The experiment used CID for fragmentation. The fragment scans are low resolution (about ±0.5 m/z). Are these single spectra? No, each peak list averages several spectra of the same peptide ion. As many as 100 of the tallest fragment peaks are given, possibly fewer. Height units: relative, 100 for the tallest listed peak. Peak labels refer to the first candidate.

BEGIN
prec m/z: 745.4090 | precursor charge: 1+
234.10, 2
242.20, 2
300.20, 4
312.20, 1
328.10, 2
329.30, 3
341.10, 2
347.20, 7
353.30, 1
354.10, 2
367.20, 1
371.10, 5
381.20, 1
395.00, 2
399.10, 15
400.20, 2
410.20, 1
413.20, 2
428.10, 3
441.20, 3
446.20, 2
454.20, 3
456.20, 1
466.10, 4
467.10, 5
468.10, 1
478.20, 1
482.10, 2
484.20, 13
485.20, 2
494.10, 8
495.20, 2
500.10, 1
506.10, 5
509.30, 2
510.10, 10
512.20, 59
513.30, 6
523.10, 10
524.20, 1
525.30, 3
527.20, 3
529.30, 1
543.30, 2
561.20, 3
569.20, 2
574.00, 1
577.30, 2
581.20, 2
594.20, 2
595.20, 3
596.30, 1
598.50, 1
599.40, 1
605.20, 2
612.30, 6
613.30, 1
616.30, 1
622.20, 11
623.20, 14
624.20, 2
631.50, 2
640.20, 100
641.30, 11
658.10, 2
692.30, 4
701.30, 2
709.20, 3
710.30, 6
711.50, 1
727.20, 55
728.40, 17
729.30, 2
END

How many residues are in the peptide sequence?
It contains 7 residues.

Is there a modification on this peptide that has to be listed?
No, none.

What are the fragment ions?
  399.10 b4
  512.20 b5 +L
  640.20 b6 +Q
  622.20 b6-H2O
  484.20 a5
  727.20 prec-H2O
  400.20 b4 isotope
  513.30 b5 isotope
  641.30 b6 isotope

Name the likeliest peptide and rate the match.
LADVLQS (99%)

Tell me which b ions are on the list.
b4, b5 and b6.

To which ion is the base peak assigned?
Ion: b6. m/z: 640.20. Corresponds to the first 6 residues (LADVLQ), charge 1+.

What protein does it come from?
ATP synthase subunit delta (atpH, P0ABA4), residues 171 to 177.